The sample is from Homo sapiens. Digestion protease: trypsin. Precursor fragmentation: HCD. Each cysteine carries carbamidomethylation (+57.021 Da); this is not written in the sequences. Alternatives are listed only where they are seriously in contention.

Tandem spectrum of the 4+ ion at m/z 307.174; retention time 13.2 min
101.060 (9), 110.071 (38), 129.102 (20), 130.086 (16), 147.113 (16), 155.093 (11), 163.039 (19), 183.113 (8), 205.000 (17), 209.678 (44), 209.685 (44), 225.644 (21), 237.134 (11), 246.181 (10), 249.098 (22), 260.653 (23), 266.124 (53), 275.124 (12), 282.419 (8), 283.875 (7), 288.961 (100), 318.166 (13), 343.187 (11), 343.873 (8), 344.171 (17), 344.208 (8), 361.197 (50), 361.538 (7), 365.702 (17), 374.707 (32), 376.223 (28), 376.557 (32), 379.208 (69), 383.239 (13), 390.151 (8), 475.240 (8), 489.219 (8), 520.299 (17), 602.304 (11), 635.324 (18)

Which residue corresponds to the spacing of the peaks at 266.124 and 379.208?
Between the peaks lies a gap of 113.084, matching leucine or isoleucine (L/I), for which the residue mass is 113.084.

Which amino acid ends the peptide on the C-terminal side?
K = lysine.

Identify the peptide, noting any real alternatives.
HQLVLDHHVK (confidence 0.99)

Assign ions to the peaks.
147.113: y1 +K
246.181: y2 +V
383.239: y3 +H
520.299: y4 +H
260.653: y4^2
635.324: y5 +D
318.166: y5^2
374.707: y6^2 +L
266.124: b2 +HQ
379.208: b3 +L
129.102: y1-H2O
130.086: y1-NH3
365.702: y6-H2O^2
249.098: b2-NH3
361.197: b3-H2O
237.134: HV internal
275.124: HH internal
390.151: DHH internal
489.219: DHHV internal
110.071: H immonium

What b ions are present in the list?
b2 and b3.

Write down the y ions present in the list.
y1, y2, y3, y4, y5 and y6.

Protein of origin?
Zinc finger protein 142 (ZNF142, P52746), residues 1435 to 1444.